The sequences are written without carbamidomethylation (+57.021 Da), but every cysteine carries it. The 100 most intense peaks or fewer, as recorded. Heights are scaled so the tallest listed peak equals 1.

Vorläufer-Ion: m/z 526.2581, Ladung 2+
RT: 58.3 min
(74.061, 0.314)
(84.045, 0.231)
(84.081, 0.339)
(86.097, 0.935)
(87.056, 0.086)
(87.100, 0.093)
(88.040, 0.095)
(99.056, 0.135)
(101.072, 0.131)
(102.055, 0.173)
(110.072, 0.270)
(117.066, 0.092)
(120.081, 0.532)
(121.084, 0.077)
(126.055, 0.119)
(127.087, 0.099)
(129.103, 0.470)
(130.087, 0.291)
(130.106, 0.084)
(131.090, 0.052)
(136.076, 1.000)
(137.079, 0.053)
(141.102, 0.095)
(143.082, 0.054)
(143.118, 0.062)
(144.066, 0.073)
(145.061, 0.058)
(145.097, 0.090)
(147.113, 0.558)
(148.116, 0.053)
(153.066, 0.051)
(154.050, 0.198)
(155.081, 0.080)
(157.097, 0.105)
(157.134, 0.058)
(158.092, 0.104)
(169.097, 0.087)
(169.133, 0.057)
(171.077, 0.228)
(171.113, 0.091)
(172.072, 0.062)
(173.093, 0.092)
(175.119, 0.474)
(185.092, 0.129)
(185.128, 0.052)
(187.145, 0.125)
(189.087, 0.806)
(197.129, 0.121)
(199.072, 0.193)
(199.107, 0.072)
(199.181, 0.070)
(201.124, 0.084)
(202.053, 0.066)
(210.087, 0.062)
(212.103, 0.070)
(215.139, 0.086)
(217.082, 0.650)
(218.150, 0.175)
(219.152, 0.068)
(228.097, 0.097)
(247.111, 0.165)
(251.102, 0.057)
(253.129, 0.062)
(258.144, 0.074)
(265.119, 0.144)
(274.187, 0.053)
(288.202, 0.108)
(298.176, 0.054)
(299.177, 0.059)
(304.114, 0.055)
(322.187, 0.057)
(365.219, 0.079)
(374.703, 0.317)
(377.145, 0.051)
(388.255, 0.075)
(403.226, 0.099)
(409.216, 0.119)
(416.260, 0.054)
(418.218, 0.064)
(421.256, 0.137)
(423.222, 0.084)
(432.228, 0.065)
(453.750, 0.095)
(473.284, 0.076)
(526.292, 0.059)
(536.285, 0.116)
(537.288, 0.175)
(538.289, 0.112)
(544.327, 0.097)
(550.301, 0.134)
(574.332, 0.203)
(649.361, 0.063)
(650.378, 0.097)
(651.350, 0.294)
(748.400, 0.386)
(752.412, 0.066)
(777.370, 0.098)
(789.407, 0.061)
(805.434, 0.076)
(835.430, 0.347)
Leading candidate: SESPTEFVR (high)
Modifications: none
Elemental formula: C45H70N12O17
Calculated monoisotopic mass: 1050.4982 Da
Precursor mass error: +3.3 ppm
Share of listed intensity explained: 34%
Backbone bonds with an ion: 7 of 8
Neutral mass: 1050.502 Da
Ions assigned: [(175.119, "y1"), (274.187, "y2"), (421.256, "y3"), (550.301, "y4"), (651.350, "y5"), (748.400, "y6"), (374.703, "y6++"), (835.430, "y7"), (418.218, "y7++"), (217.082, "b2"), (304.114, "b3"), (158.092, "y1-NH3"), (409.216, "y7-H2O++"), (199.072, "b2-H2O"), (189.087, "a2"), (74.061, "immonium T"), (84.045, "immonium E-H2O"), (102.055, "immonium E"), (120.081, "immonium F"), (121.084, "immonium F isotope")]

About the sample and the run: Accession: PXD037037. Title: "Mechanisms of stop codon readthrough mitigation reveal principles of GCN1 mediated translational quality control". Organisms in this study: Caenorhabditis elegans and Homo sapiens. Digested with trypsin. Note that the data were acquired on Q Exactive HF with HCD fragmentation.